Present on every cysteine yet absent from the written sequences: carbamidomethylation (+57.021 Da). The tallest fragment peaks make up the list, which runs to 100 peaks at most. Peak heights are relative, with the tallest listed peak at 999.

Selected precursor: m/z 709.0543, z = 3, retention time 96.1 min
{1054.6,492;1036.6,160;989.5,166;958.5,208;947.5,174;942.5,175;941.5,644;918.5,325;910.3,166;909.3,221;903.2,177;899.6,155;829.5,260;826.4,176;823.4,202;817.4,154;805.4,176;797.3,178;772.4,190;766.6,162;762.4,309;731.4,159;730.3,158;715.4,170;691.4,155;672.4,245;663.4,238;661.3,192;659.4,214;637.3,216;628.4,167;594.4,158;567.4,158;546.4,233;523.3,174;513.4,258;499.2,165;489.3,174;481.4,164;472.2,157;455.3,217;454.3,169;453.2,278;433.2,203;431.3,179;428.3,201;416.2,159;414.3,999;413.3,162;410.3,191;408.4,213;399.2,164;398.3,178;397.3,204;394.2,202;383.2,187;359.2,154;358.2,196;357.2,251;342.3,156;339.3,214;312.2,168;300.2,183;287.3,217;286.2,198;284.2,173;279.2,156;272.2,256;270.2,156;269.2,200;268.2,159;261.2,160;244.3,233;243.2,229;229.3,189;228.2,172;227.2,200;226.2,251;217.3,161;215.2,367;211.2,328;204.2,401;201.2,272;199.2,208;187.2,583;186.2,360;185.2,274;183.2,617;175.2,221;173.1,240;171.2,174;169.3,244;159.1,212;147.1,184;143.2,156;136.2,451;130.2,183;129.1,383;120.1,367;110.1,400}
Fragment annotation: y1 +K (147.1), y2 +G (204.2), y4 +PI (414.3), y5 +V (513.4), y6 +D (628.4), y7 +S (715.4), y8 +N (829.5), y9 +E (958.5), b4 (453.2), b6 +PL (663.4), b8 +YD (941.5), b9 +I (1054.6), y1-H2O (129.1), y2-H2O (186.2), b9-H2O (1036.6), immonium Y (136.2), b8 isotope (942.5)
Top candidate: [+26.0157]-KGLQPLYDILENSDVPIGK
ID confidence: weak, 55%
Precursor neutral mass: 2124.141 Da

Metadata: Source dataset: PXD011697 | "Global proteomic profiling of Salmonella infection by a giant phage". Sample details: organism: Salmonella enterica serovar Typhimurium; material: cells; medium: M9CA medium with glucose. The digestion used trypsin. Analysis was carried out on Orbitrap Fusion Lumos. Fragment tolerance: 0.5 m/z.